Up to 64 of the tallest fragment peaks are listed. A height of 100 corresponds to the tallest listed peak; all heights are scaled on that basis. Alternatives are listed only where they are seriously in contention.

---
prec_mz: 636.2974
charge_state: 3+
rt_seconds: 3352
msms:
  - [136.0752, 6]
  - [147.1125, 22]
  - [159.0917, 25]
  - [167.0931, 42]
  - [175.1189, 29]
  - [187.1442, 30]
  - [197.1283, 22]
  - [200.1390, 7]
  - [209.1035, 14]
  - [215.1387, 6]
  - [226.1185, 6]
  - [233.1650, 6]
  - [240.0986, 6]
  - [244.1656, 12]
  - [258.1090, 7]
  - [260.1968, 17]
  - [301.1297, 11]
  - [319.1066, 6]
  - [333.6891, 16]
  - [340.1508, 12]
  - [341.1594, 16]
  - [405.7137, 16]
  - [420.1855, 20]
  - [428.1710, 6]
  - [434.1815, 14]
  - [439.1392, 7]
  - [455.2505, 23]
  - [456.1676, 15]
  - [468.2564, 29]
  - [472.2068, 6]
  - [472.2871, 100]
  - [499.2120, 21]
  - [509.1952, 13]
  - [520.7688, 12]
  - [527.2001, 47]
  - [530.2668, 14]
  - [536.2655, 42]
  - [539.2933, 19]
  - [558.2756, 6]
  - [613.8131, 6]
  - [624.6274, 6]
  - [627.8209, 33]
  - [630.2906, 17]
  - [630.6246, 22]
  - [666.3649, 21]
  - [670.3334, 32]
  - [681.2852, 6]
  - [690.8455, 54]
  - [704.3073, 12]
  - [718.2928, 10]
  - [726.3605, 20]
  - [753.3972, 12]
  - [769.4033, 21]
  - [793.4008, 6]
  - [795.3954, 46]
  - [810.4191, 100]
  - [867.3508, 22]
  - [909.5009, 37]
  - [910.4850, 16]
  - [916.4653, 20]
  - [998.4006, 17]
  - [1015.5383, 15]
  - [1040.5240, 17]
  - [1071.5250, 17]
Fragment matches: 175.1189 y1 +R, 472.2871 y4 +PSL, 666.3649 y5 +H(+57.02), 333.6891 y5(2+), 753.3972 y6 +S, 810.4191 y7 +G, 405.7137 y7(2+), 909.5009 y8 +V, 455.2505 y8(2+), 1040.5240 y9 +M, 520.7688 y9(2+), 613.8131 y10(2+) +W, 690.8455 y12(2+) +PG, 726.3605 y13(2+) +A, 530.2668 y14(3+) +H, 319.1066 b3 +C(+57.02)GT, 456.1676 b4 +H, 527.2001 b5 +A, 681.2852 b7 +PG, 867.3508 b8 +W, 434.1815 b8(2+), 998.4006 b9 +M, 718.2928 b13(2+), 793.4008 y7-17, 509.1952 b5-18, 428.1710 a4, 630.2906 p-18(3+), 630.6246 p-17(3+), 209.1035 HA internal, 226.1185 APG internal, 341.1594 PGW internal, 159.0917 imm. W
Sequence: C(+57.02)GTHAPGWMVGSH(+57.02)PSLR
How sure: high, 90%
Alternatives: none close
Modified residues: carbamidomethylation on C1 and carbamidomethylation on H13
Molecular formula: C81H123N27O23S2
Cleavages seen: 11 of 16
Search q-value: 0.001

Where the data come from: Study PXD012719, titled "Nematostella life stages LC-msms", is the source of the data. The sample originates from Nematostella vectensis. Proteolysis: trypsin. Fragmentation by HCD; spectra measured on Q Exactive.